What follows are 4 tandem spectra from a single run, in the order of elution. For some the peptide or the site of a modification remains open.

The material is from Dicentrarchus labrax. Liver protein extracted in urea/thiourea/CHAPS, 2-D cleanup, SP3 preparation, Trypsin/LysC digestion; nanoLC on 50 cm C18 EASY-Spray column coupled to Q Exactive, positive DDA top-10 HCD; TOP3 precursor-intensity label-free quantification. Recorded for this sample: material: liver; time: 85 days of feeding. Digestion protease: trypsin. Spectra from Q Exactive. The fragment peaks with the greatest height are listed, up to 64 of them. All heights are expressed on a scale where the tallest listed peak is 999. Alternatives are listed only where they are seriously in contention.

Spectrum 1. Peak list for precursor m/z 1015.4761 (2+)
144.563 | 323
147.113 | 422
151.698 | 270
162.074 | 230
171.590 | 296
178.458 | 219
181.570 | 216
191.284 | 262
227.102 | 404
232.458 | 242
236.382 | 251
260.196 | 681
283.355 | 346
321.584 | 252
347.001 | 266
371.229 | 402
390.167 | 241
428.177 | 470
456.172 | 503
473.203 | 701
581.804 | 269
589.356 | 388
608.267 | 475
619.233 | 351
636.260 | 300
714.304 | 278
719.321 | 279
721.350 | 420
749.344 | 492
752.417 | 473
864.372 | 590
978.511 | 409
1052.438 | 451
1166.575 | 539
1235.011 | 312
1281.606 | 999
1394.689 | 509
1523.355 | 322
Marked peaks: y1 +K (147.113); y2 +I (260.196); y5 +TVE (589.356); y6 +Y (752.417); y8 +PE (978.511); y10 +GM (1166.575); y11 +N[+0.9840] (1281.606); y12 +I (1394.689); b4 (473.203); b5 +Y (636.260); b6 +I (749.344); b7 +N[+0.9840] (864.372); b9 +GM (1052.438); y3-H2O (371.229); b2-NH3 (227.102); b4-NH3 (456.172); b5-NH3 (619.233); a5 (608.267); a6 (721.350); int. PEY (390.167); int. PEYTVE (719.321)
Possible peptides:
1. KDDNYIN[+0.9840]GMPEYTVEIK, probability 0.99
PTMs: deamidation on N7
Share of listed intensity explained: 68%
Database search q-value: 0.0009
Observed mass: 2028.938 Da
Residues whose order the peaks leave open: K1-N4, G8-M9, P10-E11, T13-E15

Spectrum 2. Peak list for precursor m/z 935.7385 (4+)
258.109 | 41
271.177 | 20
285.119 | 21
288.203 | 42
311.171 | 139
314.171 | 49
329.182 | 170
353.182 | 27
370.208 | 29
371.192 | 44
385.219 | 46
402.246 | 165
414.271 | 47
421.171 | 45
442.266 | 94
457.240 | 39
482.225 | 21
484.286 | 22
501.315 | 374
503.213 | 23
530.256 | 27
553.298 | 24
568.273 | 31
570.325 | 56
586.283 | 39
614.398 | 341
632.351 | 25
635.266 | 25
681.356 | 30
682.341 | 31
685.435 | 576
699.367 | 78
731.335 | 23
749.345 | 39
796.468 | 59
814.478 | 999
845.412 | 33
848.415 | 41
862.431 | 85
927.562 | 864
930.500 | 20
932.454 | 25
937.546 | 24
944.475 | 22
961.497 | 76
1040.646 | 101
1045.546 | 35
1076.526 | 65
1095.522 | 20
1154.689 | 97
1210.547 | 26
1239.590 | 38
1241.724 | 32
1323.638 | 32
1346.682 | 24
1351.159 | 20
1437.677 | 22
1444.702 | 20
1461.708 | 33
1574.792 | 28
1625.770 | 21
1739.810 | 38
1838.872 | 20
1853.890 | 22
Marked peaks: y2 +LR (288.203); y3 +N (402.246); y4 +V (501.315); y5 +I (614.398); y6 +A (685.435); y7 +E (814.478); y8 +I (927.562); y9 +I (1040.646); y10 +N (1154.689); y11 +S (1241.724); b3 +ISQ (329.182); b4 +I (442.266); b5 +Q (570.325); b6 +E (699.367); b7 +Y (862.431); b8 +V (961.497); b9 +D (1076.526); b10 +Y (1239.590); y2-NH3 (271.177); y3-NH3 (385.219); y4-NH3 (484.286); y7-H2O (796.468); b3-H2O (311.171); b5-NH3 (553.298); b6-H2O (681.356); b6-NH3 (682.341); b7-NH3 (845.412); b8-NH3 (944.475); a4 (414.271); int. QE (258.109); int. IEA (314.171); int. IQE-H2O (353.182); int. QIQ (370.208); int. IQE (371.192); int. QEY (421.171); int. SQIQ (457.240); int. PGVQHI (632.351)
Possible peptides:
1. ISQIQEYVDYN[+0.9840]GGPGVQHIALNTSNIIEAIVNLR, probability 0.70
2. ISQIQEYVDYNGGPGVQHIALN[+0.9840]TSNIIEAIVNLR, probability 0.10
The peaks do not settle the modification site.
Observed mass: 3738.925 Da

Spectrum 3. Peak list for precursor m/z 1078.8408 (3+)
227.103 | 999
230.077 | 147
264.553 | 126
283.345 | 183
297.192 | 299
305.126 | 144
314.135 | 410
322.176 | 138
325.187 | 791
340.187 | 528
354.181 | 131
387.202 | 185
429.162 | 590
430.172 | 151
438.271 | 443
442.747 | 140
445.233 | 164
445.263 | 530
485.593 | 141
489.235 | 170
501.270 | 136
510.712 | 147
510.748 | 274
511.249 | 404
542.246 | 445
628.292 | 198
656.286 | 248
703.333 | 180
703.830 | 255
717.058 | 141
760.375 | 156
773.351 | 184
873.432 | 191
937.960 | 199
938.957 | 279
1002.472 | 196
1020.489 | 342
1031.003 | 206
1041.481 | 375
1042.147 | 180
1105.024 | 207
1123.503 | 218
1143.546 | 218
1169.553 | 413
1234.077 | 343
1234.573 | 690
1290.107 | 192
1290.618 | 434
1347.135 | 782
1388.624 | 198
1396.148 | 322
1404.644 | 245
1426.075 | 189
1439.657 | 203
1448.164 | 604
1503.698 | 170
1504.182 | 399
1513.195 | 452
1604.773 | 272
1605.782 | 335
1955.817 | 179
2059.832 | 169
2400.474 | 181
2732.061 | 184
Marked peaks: y3 +NRR (445.263); y7++ (445.233); y8 +M (1020.489); y8++ (510.748); y10 +VD (1234.573); y12++ +NG (703.333); y15++ +NLL (873.432); y16++ +E (937.960); y17++ +W (1031.003); y21++ (1290.107); y22++ +N (1347.135); y23++ +N[+0.9840] (1404.644); y24++ +S (1448.164); b3 +LPE (340.187); b5 +SN[+0.9840] (542.246); b6 +N (656.286); y6-NH3 (773.351); y8-H2O (1002.472); y12-NH3 (1388.624); y23-NH3++ (1396.148); y24-NH3++ (1439.657); y25-H2O++ (1503.698); y25-NH3++ (1504.182); b3-H2O (322.176); a6 (628.292); int. PE (227.103); int. N[+0.9840]N (230.077); int. PES (314.135); int. PESN[+0.9840] (429.162); int. WEN (430.172); y12++ 13C (703.830); y21++ 13C (1290.618)
Possible peptides:
1. LPESN[+0.9840]NLEEFWENLLNGVDMVTEDNRR, probability 0.85
PTMs: deamidation on N5
Share of listed intensity explained: 58%
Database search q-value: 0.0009
Observed mass: 3233.501 Da
Residues whose order the peaks leave open: L1-E3, L7-F10, N13-L15, N16-G17, V18-D19, V21-D24, N25-R27

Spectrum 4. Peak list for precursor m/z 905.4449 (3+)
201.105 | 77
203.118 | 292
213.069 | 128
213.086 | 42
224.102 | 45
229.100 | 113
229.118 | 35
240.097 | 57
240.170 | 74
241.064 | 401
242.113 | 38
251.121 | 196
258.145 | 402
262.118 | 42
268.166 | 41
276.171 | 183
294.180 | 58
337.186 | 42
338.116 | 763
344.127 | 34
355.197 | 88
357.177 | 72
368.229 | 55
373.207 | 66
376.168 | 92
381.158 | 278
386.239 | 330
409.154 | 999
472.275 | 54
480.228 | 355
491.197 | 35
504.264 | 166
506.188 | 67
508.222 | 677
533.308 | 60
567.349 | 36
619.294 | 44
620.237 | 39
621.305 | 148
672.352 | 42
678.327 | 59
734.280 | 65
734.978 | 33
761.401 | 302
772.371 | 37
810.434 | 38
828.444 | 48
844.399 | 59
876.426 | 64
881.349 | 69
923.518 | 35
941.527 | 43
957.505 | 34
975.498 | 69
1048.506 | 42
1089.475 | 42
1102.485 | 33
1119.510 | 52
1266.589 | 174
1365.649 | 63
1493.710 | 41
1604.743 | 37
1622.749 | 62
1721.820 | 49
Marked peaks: y3 +PAA (258.145); y4 +K (386.239); y5 +F (533.308); y7 +PM (761.401); y8 +D (876.426); y10 +NE (1119.510); y11 +F (1266.589); y12 +V (1365.649); y13 +Q (1493.710); y14 +E (1622.749); y15 +V (1721.820); b2 +C[+39.9949]P (241.064); b3 +P (338.116); b4 +A (409.154); b5 +V (508.222); b6 +I (621.305); b7 +G (678.327); y4-H2O (368.229); y10-NH3 (1102.485); y14-H2O (1604.743); b10-H2O (975.498); a2 (213.069); a4 (381.158); a5 (480.228); int. PM-CO (201.105); int. DP (213.086); int. PM (229.100); int. VE (229.118); int. FN (262.118); int. PAV (268.166); int. FK (276.171); int. DPM (344.127); int. VEQ (357.177); int. IGTT (373.207); int. PMF (376.168); int. DPMF (491.197); int. PMFK (504.264); int. FNED (506.188); int. PMFKPA (672.352)
Possible peptides:
1. C[+39.9949]PPAVIGTTLVEQVFNEDPMFKPAA, probability 0.75
Observed mass: 2713.313 Da